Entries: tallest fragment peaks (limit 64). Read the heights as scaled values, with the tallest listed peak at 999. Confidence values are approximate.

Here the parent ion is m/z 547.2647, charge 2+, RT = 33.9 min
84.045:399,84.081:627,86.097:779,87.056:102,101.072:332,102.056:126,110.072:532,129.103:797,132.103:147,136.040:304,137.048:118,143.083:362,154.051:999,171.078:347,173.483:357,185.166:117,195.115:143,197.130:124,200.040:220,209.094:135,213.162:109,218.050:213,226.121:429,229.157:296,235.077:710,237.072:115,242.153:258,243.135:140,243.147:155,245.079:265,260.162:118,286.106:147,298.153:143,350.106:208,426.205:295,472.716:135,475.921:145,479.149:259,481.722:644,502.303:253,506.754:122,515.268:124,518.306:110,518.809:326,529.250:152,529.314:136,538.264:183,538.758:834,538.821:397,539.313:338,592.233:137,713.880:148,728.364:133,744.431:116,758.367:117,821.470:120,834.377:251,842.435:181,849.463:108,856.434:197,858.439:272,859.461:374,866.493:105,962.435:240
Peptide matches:
* SM(ox)DEINKQL (98%)
Molecular formula: C44H76N12O18S
Monoisotopic mass: 1092.5121 Da
Precursor mass error: +2.5 ppm
Bonds covered: 6 of 8
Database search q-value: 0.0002
Protein: Translin-associated protein X (TSNAX, Q99598)
Position in protein: 144-152
Protein's organism: Homo sapiens
Precursor neutral mass: 1092.515 Da
Residues the ladder does not order: S1-M2, N6-K7
Peak identities:
84.045	imm(E-H2O)
84.081	imm(K-NH3)
86.097	imm(L/I)
87.056	imm(N)
101.072	imm(Q)
102.056	imm(E)
132.103	y1
171.078	b2-CH4SO
235.077	b2
242.153	y2-H2O
243.135	y2-NH3
260.162	y2
286.106	b3-CH4SO
350.106	b3
472.716	b8-H2O^2
479.149	b4
481.722	b8^2
502.303	y4
515.268	p-CH4SO^2
538.264	p-H2O^2
538.758	p-NH3^2
592.233	b5
744.431	y6
834.377	b7
842.435	y7-NH3
859.461	y7
962.435	b8

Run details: The sample was prepared from Homo sapiens. Experimental condition: run type: fraction series; strain: SK-N-MC expressing HLA-A*02:01; material: cells; health: Ewing sarcoma; treatment: interferon gamma; dose: 100 IU/mL; time: 24 h; extract: HLA class I peptides (bb7.2 immunoprecipitation); fraction: 5. The analysis was done without digesting the sample with a protease. Mass spectrometer Orbitrap Fusion, fragmentation HCD.